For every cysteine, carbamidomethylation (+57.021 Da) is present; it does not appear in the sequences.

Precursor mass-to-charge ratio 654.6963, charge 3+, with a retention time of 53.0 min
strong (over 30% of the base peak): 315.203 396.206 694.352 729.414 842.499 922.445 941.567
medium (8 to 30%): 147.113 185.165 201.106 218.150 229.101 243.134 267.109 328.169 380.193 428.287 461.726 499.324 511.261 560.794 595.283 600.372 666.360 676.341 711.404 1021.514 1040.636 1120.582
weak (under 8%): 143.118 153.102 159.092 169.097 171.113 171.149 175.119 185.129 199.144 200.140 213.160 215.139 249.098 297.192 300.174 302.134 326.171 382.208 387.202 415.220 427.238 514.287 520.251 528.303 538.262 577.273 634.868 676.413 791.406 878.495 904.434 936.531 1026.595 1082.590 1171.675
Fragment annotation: [(147.113, "y1 +K"), (218.150, "y2 +A"), (315.203, "y3 +P"), (428.287, "y4 +L"), (499.324, "y5 +A"), (600.372, "y6 +T"), (729.414, "y7 +E"), (842.499, "y8 +L"), (941.567, "y9 +V"), (1040.636, "y10 +V"), (1171.675, "y11 +M"), (634.868, "y12²⁺ +P"), (528.303, "y16³⁺"), (267.109, "b2 +EH"), (380.193, "b3 +L"), (538.262, "b5 +SA"), (595.283, "b6 +G"), (694.352, "b7 +V"), (791.406, "b8 +P"), (396.206, "b8²⁺"), (922.445, "b9 +M"), (461.726, "b9²⁺"), (1021.514, "b10 +V"), (511.261, "b10²⁺"), (1120.582, "b11 +V"), (560.794, "b11²⁺"), (200.140, "y2-H2O"), (297.192, "y3-H2O"), (711.404, "y7-H2O"), (249.098, "b2-H2O"), (520.251, "b5-H2O"), (577.273, "b6-H2O"), (676.341, "b7-H2O"), (387.202, "b8-H2O²⁺"), (904.434, "b9-H2O"), (666.360, "a7"), (169.097, "int PA"), (171.149, "int VV-CO"), (185.129, "int AL"), (185.165, "int VL-CO"), (199.144, "int VV"), (201.106, "int PM-CO"), (213.160, "int VL"), (215.139, "int LE-CO"), (229.101, "int PM"), (243.134, "int LE"), (302.134, "int ETA"), (328.169, "int VPM"), (415.220, "int LETA"), (427.238, "int VPMV")]
Top hit: EHLSAGVPMVVLETALPAK
Probability correct: 99%
PTMs: none
Calculated mass: 1961.0656 Da
Mass error: +0.8 ppm
Species: Cupriavidus necator
Precursor neutral mass: 1961.067 Da
Order taken from the database: E1-H2, S4-A5

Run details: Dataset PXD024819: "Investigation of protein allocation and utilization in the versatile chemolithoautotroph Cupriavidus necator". This one is from Cupriavidus necator H16. Experimental condition: strain: H16 (DSM 428); genome: GCA_000009285.2; material: whole cells; setting: chemostat steady state; medium: minimal medium, ammonium limitation (fructose carbon source); dilution rate: 0.20 per hour. Protease: trypsin. Acquisition details: instrument Q Exactive HF, fragmentation HCD.